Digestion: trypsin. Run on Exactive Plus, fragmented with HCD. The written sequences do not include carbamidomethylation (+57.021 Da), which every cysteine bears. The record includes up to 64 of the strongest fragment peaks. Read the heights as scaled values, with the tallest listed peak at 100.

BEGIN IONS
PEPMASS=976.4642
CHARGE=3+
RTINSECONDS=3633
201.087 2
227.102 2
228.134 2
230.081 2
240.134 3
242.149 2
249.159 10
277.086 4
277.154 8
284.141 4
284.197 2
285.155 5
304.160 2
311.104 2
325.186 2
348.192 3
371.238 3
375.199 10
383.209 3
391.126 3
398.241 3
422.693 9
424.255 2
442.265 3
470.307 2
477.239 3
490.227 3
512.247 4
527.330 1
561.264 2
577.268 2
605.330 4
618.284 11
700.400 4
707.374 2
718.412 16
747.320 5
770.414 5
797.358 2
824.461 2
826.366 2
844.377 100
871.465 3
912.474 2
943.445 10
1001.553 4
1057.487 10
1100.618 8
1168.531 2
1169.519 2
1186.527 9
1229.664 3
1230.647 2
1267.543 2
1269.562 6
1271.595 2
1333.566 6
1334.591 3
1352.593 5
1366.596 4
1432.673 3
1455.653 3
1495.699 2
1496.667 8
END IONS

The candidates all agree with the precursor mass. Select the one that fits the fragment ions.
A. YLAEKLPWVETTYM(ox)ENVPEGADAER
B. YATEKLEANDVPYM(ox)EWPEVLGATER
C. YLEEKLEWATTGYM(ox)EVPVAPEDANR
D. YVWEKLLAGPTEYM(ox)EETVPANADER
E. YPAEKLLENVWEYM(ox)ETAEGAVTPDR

Candidate A. A count of matched b and y ions gives 20 for A, 1 for B, 1 for C, 2 for D and 1 for E.

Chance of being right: 99%
Ions assigned:
mz,ion
304.16,y2
375.20,y3
490.23,y4
561.26,y5
618.28,y6
747.32,y7
844.38,y8
422.69,y8 2+
943.45,y9
1057.49,y10
1186.53,y11
1333.57,y12
277.15,b2
348.19,b3
477.24,b4
605.33,b5
718.41,b6
1001.55,b8
1100.62,b9
1229.66,b10
826.37,y8-H2O
1168.53,y11-H2O
1169.52,y11-NH3
1269.56,y12-CH4SO
700.40,b6-H2O
707.37,b12-H2O 2+
249.16,a2
201.09,internal AE
227.10,internal PE
277.09,internal M(ox)E
284.14,internal PW
311.10,internal YM(ox)
383.21,internal PWV
391.13,internal M(ox)EN
442.27,internal LAEK
512.25,internal PWVE